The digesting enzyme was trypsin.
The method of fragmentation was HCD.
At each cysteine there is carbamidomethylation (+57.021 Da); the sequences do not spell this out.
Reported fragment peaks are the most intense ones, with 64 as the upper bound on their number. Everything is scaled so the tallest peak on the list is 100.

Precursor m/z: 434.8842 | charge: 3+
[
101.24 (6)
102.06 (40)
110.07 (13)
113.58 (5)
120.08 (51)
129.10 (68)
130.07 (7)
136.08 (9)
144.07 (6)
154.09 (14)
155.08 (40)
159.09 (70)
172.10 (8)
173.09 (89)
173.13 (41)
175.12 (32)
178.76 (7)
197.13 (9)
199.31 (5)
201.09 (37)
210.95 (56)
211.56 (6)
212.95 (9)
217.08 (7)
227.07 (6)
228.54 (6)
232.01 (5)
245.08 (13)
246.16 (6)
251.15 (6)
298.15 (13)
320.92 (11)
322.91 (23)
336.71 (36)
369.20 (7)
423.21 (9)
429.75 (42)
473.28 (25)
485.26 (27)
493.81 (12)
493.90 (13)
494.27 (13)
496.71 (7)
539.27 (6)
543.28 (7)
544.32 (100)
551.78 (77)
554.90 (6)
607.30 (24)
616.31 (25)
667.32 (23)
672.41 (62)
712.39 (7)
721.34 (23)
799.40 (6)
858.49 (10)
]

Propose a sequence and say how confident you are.
AEDEWKAQVAR
Conf.: 0.99

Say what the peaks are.
102.06: imm. E
159.09: imm. W
173.09: a2+
175.12: y1+
201.09: b2+
217.08: internal-ED-CO
227.07: internal-ED-H2O
245.08: internal-ED
246.16: y2+
336.71: y6++
429.75: y7++
473.28: y4+
485.26: y8-H2O++
494.27: y8++
544.32: y5+
551.78: y9++
607.30: y10-H2O++
616.31: y10++
672.41: y6+
858.49: y7+

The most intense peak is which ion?
You are looking at y5+ at m/z 544.32, which corresponds to the last 5 residues (AQVAR), charge 1+.

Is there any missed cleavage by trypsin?
Missed cleavage count: 1; located after K6.

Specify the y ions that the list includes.
y1, y2, y4, y5, y6, y7, y8, y9 and y10.

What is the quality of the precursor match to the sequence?
The calculated m/z equals 434.8861; accordingly, the error equals -4.3 ppm.